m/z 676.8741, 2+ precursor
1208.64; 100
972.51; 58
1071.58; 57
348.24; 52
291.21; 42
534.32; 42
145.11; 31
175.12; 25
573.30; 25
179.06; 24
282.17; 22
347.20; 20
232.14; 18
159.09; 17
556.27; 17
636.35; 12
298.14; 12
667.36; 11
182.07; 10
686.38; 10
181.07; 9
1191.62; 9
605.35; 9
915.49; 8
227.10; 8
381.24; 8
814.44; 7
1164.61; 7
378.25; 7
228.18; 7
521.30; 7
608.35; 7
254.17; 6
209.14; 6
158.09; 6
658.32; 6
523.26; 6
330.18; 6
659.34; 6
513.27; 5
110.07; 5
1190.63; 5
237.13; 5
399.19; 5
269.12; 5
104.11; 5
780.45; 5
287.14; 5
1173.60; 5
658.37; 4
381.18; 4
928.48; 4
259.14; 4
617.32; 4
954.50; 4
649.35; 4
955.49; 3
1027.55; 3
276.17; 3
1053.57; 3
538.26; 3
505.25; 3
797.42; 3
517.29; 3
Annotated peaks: {"175.12": "y1 +R", "276.17": "y2 +T", "347.20": "y3 +A", "573.30": "y5 +PE", "686.38": "y6 +L", "814.44": "y7 +Q", "915.49": "y8 +T", "972.51": "y9 +G", "1071.58": "y10 +V", "282.17": "b1 +[+144.1021]-H", "381.24": "b2 +V", "667.36": "b5 +GTQ", "780.45": "b6 +L", "158.09": "y1-NH3", "259.14": "y2-NH3", "330.18": "y3-NH3", "556.27": "y5-NH3", "797.42": "y7-NH3", "954.50": "y9-H2O", "955.49": "y9-NH3", "1053.57": "y10-H2O", "521.30": "b4-H2O", "649.35": "b5-H2O", "254.17": "a1", "269.12": "int GTQ-H2O", "287.14": "int GTQ", "298.14": "int PEA", "399.19": "int PEAT", "110.07": "Imm-H", "145.11": "intact tag"}
Peptide matches:
#1 [+144.1021]-HVGTQLPEATR, probability 0.99
Chemical formula: C55[13C]3H97N18[15N]O18 | Precursor mass error: +0.5 ppm | Organism: Mus musculus | Observed mass: 1351.734 Da

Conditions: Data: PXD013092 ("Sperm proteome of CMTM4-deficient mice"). The analysed material came from Mus musculus. Sample details: material: sperm; itraq mix: Cmtm4 knockout and wild type. Proteins were cut into peptides with trypsin. The data come from Q Exactive.